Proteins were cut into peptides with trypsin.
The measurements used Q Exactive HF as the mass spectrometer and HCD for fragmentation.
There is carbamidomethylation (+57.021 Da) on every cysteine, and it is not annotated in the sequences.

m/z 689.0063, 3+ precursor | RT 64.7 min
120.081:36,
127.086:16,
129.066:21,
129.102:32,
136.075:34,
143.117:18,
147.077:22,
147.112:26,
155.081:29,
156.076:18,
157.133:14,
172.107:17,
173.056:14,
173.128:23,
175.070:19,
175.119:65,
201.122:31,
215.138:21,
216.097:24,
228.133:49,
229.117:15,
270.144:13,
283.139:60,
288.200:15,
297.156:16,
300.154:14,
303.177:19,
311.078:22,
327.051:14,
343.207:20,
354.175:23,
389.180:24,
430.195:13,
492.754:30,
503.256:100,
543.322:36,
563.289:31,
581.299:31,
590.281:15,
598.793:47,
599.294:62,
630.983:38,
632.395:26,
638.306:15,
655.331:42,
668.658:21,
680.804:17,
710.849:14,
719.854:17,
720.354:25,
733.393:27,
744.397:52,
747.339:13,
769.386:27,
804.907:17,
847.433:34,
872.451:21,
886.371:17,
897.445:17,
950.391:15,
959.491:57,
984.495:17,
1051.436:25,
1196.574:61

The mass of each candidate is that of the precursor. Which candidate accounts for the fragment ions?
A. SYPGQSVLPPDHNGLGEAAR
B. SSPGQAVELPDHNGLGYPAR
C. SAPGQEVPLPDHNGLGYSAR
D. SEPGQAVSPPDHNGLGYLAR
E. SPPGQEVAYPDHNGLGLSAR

B, that is, SSPGQAVELPDHNGLGYPAR. Matches among the b and y ions: 2 for A, 16 for B, 1 for C, 2 for D and 1 for E.

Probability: 99%
Peaks accounted for:
  136.075 imm. Y
  147.077 a2
  172.107 y3²⁺
  175.070 b2
  175.119 y1
  228.133 int GLG
  283.139 int PGQ
  300.154 int AVE
  343.207 y3
  354.175 int PGQA
  389.180 int GYPA
  492.754 y9²⁺
  563.289 y5
  590.281 y11-NH3²⁺
  598.793 y11²⁺
  599.294 y11²⁺ isotope
  630.983 y18³⁺
  655.331 y12²⁺
  710.849 y13-H2O²⁺
  719.854 y13²⁺
  720.354 y13²⁺ isotope
  733.393 y7
  769.386 y14²⁺
  804.907 y15²⁺
  847.433 y8
  897.445 y17²⁺
  984.495 y9
  1196.574 y11